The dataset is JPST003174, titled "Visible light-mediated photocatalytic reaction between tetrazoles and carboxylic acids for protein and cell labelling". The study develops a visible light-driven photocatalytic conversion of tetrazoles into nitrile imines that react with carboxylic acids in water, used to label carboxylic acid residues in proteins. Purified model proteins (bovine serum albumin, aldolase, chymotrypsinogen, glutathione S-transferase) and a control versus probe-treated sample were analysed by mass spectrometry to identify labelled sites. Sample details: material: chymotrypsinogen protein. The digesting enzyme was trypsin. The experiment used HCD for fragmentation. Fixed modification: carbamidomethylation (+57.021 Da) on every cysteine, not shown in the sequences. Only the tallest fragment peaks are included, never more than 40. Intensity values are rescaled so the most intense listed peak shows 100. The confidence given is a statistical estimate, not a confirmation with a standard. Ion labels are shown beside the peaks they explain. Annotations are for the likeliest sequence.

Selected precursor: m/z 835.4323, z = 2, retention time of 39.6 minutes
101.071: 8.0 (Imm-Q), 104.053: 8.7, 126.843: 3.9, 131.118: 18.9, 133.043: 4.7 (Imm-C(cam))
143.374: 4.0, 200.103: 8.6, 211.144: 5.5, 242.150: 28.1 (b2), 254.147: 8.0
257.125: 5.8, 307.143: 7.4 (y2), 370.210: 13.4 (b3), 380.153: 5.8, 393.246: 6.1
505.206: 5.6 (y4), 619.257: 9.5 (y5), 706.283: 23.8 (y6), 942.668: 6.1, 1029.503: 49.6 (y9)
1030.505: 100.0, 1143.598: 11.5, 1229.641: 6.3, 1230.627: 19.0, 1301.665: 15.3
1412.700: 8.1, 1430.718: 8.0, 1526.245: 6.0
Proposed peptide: LQQASLPLLSNTN[Ammonia-loss]CK, possible; else LQQASLPLLSN[Ammonia-loss]TNCK, unlikely
Same sequence; the site is what is uncertain.
Measured neutral mass: 1668.850 Da